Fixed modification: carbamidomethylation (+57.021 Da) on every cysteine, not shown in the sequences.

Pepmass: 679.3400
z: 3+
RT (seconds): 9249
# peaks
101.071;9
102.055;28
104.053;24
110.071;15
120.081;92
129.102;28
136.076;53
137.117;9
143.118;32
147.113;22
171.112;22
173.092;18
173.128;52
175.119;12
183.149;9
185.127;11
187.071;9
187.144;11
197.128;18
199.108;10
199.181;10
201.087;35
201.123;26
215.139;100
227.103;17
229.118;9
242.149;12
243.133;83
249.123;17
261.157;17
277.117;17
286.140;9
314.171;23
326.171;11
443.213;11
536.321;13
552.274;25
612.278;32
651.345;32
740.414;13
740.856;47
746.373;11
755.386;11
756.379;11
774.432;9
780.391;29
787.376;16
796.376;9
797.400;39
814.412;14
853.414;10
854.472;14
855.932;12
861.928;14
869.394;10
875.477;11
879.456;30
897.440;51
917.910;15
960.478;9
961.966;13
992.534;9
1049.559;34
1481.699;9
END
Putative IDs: {"LEAELGN[+0.9840]MQGLVEDFKNK": "70%", "LEAELGNMQ[+0.9840]GLVEDFKNK": "25%"}
Same sequence; the site is what is uncertain.
Protein match: Keratin, type II cytoskeletal 8 (KRT8, P05787)
Location: 161-178
Observed mass: 2034.998 Da
Labelled peaks (first sequence): 215.139 a2, 120.081 imm. F, 243.133 b2, 897.440 y16++, 740.856 y13++, 797.400 y14++, 201.087 int. EA, 1049.559 y9, 651.345 y5, 143.118 int. LG-CO, 879.456 y7, 780.391 y6, 129.102 y1-H2O, 102.055 imm. E, 201.123 int. VE-CO, 104.053 imm. M, 314.171 b3, 171.112 int. LG, 147.113 y1, 173.092 int. EA-CO, 261.157 y2, 861.928 y15++, 536.321 y4, 961.966 y17++, 443.213 b4, 853.414 y15-NH3++, 101.071 imm. Q, 992.534 y8, 229.118 int. VE, 286.140 int. LGN[+0.9840]

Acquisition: Species: Homo sapiens. Proteolysis: trypsin. Fragmentation method: HCD.